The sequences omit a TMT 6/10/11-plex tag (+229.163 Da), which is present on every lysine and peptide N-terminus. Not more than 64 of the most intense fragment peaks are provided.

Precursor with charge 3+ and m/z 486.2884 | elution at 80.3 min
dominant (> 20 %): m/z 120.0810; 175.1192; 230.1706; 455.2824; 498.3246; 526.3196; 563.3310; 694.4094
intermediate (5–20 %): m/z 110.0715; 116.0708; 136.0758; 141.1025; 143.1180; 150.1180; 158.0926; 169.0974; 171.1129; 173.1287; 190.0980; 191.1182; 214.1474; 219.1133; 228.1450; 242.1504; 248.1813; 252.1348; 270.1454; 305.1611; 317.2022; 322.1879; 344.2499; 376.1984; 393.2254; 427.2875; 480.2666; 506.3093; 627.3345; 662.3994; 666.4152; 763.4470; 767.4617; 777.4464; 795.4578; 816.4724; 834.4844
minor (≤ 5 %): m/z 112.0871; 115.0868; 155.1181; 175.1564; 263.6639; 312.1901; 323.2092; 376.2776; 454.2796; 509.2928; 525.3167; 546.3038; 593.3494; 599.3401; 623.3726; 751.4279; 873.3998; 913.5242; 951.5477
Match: PQAPATVGLAFR (prob. 99%)
Mods: only the fixed ones
Formula: C64[13C]4H110N17[15N]O17
Precursor error: +2.2 ppm
Matched intensity: 81%
Source protein: Elongin-B (ELOB, Q15370)
Residues: 69-80
Order taken from the database: P1-Q2
What each peak is: 526.32 b(3) | 563.33 y(5) | 455.28 b(2) | 230.17 whole tag | 498.32 a(3) | 175.12 y(1) | 694.41 b(5) | 120.08 immonium F | 777.45 b(6)-H2O | 662.40 y(6) | 305.16 y(2)-NH3 | 427.29 a(2) | 393.23 y(3) | 252.13 PAT-H2O internal | 763.45 y(7) | 506.31 y(4) | 666.42 a(5) | 795.46 b(6) | 158.09 y(1)-NH3 | 242.15 GLA internal | 171.11 GL internal | 191.12 AF-CO internal | 169.10 AP internal | 376.20 y(3)-NH3 | 141.10 AP-CO internal | 143.12 GL-CO internal | 834.48 y(8) | 322.19 y(2) | 219.11 AF internal | 270.15 PAT internal | 816.47 y(8)-H2O | 767.46 a(6) | 623.37 b(4) | 112.09 immonium R-NH3 | 546.30 y(5)-NH3 | 913.52 y(9)-H2O | 951.55 b(8) | 509.29 b(3)-NH3

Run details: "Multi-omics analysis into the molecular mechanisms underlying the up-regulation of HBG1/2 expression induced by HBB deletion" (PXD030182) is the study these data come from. The sample was taken from Homo sapiens. Sample conditions: strain: HUDEP2; material: cells; mixed conditions: wild type and HBB knockout. Digestion: trypsin. Instrument and fragmentation method: LTQ Orbitrap, HCD.